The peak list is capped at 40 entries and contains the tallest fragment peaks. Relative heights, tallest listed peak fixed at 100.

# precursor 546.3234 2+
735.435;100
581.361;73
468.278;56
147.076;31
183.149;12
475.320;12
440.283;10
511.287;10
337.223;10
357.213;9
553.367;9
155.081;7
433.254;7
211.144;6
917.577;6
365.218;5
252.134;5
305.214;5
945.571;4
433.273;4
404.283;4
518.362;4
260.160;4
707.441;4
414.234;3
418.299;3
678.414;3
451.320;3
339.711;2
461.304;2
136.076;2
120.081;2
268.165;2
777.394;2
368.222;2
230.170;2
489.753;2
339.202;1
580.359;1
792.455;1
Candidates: {"(+304.21)-YLPGPLQ": 0.99}
PTMs: a TMTpro tag on the N-terminus; Formula: C46[13C]7H83N9[15N]2O13; Precursor error: -2.3 ppm; Bonds covered: 6 of 6; Specificity: one end was not made by the enzyme; Order not fixed by the main ion series: none
Peak labels:
147.076  y1
260.160  y2
357.213  y3
414.234  y4
511.287  y5
468.278  b1
581.361  b2
678.414  b3
735.435  b4
945.571  b6
339.202  y3-H2O
440.283  a1
553.367  a2
707.441  a4
917.577  a6
155.081  int PG
183.149  int LP-CO
211.144  int LP
252.134  int PGP
268.165  int LPG
365.218  int LPGP
136.076  imm(Y)
305.214  whole tag

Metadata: The sample was prepared from Homo sapiens. The study tests whether the multi-kinase inhibitor Regorafenib acts through DHODH inhibition in neuroblastoma. Proteomes of SK-N-BE(2)C cells treated with Regorafenib or DMSO were compared with DHODH shRNA knockdown and LacZ control cells, three biological replicates each. All samples were multiplexed in one TMTpro 18-plex set and fractionated. Conditions of this sample: strain: SK-N-BE(2)C; material: cells; medium: DMEM with 10% fetal bovine serum; mixed conditions: Regorafenib vs DMSO vehicle, DHODH shRNA knockdown vs LacZ control; fraction: fraction 7. For digestion, trypsin was used. The measurements used Orbitrap Fusion Lumos as the mass spectrometer and HCD for fragmentation.